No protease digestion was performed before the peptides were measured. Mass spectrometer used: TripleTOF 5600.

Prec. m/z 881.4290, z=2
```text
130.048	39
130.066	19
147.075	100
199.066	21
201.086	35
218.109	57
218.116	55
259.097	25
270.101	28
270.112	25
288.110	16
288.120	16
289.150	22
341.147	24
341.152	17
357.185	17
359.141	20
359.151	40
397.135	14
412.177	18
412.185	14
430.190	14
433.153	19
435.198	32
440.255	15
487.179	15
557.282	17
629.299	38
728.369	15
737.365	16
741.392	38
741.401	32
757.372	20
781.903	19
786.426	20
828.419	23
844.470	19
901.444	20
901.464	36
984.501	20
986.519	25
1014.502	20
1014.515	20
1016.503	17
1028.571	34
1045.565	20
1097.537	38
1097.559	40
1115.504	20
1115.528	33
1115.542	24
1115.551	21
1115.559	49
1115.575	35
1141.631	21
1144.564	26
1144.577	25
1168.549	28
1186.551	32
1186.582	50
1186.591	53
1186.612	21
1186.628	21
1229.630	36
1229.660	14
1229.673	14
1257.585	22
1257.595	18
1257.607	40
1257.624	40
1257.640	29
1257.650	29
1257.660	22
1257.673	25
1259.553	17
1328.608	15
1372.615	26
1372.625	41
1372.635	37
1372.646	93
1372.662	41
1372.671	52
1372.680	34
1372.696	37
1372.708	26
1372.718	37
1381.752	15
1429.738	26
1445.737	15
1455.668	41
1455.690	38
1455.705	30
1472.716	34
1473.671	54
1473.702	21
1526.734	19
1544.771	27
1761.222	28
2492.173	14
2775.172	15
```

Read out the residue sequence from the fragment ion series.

The 2+ precursor at m/z 881.4290 corresponds to a neutral mass of 1760.843 Da.

In the y series, reading runs from the C-terminus and begins at water plus a proton (19.018):
y1 147.075: +128.057 = Q
y2 218.116: +71.041 = A
y3 289.150: +71.034 = A
Step from the last y ion to MH+: 1472.70 = unidentified residues

Starting from a proton (1.007), the b series reads from the N-terminus:
b? 357.185: +356.178 = unidentified residues
b? 741.392: +384.207 = unidentified residues
b? 828.419: +87.027 = S
b? 1014.502: +186.083 = W
b? 1115.551: +101.049 = T
b? 1186.582: +71.031 = A
b? 1257.624: +71.042 = A
b? 1372.646: +115.022 = D
b? 1473.702: +101.056 = T
Last b ion to MH+ minus water: 270.14 = possibly N + R

Putting the steps together: (356.178 Da)(384.207 Da)SWTAADTAAQ. This is not a full sequence.

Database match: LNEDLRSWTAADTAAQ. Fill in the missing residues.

LNE weighs 356.170, for the gap of 356.178.
DLR weighs 384.212, for the gap of 384.207.
The peptide's calculated mass is 1760.833 Da.

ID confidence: very high, 99%
Fragment annotation: y1 147.075, y2 218.116, y3 289.150, b3 357.185, b6 741.392, b7 828.419, b8 1014.502, b9 1115.551, b10 1186.582, b11 1257.624, b11²⁺ 629.299, b12 1372.646, b13 1473.702, b13²⁺ 737.365, b14 1544.771, y1-NH3 130.048, y2-NH3 201.086, b9-H2O 1097.537, b10-H2O 1168.549, b13-H2O 1455.690, b14-H2O 1526.734, a8 986.519, a11 1229.630, internal ADT-H2O 270.112, internal ADT 288.120, internal TAAD 359.151